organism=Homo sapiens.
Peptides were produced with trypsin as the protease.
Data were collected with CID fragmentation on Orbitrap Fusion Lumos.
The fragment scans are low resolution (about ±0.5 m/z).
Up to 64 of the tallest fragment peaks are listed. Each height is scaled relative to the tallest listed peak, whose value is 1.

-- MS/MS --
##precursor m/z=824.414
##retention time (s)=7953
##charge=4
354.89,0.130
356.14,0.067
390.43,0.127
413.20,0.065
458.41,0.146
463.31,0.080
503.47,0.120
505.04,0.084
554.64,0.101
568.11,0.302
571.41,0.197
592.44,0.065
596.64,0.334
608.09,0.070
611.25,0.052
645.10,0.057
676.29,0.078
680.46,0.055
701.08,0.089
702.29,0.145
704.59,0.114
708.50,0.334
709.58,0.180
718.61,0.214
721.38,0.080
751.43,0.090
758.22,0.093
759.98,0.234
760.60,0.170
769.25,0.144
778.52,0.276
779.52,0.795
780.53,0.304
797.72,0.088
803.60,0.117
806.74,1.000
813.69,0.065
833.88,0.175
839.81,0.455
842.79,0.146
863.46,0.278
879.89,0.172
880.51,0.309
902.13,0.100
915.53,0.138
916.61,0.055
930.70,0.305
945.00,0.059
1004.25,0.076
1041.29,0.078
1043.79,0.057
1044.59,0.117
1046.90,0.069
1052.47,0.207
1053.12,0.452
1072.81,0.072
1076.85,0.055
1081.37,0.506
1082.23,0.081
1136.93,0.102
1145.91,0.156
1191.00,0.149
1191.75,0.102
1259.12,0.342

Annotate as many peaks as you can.
463.31 y2 +SK[TMT6plex]; 592.44 y3 +E; 721.38 y4 +E; 778.52 y5 +G; 915.53 y6 +H; 1044.59 y7 +E; 608.09 y9++ +AV; 701.08 y11++ +GE; 806.74 y13++ +PN; 879.89 y14++ +F; 930.70 y15++ +T; 1004.25 y16++ +F; 1052.47 y17++ +P; 702.29 y17+++; 1081.37 y18++ +G; 1145.91 y19++ +E; 863.46 y22+++ +APE; 458.41 b2 +[TMT6plex]-DL; 571.41 b3 +L; 708.50 b4 +H; 354.89 b4++; 779.52 b5 +A; 390.43 b5++; 503.47 b7++ +PE; 568.11 b8++ +E; 1191.75 b9 +G; 596.64 b9++; 645.10 b10++ +P; 718.61 b11++ +F; 769.25 b12++ +T; 842.79 b13++ +F; 1041.29 b17++; 1076.85 b18++ +A; 1191.00 b20++ +VE; 902.13 b23+++ +HGE; 945.00 b24+++ +E; 1043.79 y17-H2O++; 680.46 a4; 758.22 y12++ or y19-H2O+++; 839.81 y21+++ or b21+++; 709.58 b4 isotope; 780.53 b5 isotope; 916.61 y6 isotope

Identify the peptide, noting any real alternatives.
[TMT6plex]-DLLHAPEEGPFTFPNGEAVEHGEESK[TMT6plex] (0.99)

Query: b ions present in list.
b2, b3, b4, b5, b7, b8, b9, b10, b11, b12, b13, b17, b18, b20, b23 and b24.